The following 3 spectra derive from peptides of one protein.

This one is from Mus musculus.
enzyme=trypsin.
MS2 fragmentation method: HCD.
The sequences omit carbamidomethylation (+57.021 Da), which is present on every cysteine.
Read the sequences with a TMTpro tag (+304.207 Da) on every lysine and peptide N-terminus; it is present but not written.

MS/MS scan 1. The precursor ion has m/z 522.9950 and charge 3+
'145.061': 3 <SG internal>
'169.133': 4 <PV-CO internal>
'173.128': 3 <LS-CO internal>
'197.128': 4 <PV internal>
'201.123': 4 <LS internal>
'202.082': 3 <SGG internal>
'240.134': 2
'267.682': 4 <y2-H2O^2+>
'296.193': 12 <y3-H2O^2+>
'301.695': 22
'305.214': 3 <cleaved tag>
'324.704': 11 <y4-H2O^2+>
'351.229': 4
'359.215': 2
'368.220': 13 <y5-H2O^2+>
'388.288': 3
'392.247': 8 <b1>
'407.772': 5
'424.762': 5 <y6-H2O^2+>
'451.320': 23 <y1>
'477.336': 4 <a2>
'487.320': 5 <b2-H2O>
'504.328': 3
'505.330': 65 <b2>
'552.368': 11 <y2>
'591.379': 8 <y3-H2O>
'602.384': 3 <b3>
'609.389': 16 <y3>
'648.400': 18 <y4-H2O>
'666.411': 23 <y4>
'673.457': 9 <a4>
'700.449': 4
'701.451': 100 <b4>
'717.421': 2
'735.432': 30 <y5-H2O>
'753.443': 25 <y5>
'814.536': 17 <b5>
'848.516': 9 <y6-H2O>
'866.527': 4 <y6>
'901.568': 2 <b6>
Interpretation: SIPVLSGGTK (very high, 99%)

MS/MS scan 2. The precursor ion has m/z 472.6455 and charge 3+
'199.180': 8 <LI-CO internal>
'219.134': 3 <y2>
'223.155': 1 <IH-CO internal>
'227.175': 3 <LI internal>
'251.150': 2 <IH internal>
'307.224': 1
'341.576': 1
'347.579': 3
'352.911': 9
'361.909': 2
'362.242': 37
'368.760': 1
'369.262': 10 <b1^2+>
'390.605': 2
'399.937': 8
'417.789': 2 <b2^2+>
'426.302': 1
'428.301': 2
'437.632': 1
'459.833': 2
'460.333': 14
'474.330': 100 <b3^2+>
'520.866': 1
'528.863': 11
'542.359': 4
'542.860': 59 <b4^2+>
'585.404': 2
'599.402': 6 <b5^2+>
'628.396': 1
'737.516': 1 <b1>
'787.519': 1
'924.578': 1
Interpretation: KPIHLIS (high, 95%)

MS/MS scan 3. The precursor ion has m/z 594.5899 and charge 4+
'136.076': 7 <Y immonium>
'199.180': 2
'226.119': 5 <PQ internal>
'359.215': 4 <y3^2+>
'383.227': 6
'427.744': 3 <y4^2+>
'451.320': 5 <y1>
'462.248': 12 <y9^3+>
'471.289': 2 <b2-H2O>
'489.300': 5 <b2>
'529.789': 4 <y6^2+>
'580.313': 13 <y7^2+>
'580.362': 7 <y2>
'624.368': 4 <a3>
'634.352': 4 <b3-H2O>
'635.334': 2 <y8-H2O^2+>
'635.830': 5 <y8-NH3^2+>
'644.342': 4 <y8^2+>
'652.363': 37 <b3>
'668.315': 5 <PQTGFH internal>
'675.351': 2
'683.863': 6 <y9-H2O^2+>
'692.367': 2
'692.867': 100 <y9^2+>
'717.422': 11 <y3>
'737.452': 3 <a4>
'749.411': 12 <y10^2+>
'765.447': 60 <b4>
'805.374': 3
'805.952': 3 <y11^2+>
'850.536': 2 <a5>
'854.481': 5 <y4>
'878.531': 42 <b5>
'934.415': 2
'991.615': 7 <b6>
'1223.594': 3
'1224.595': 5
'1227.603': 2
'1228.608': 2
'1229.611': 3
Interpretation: PSYLIIPQTGFHHEK (very high, 99%)

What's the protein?
Intermembrane lipid transfer protein VPS13C (Vps13c, Q8BX70).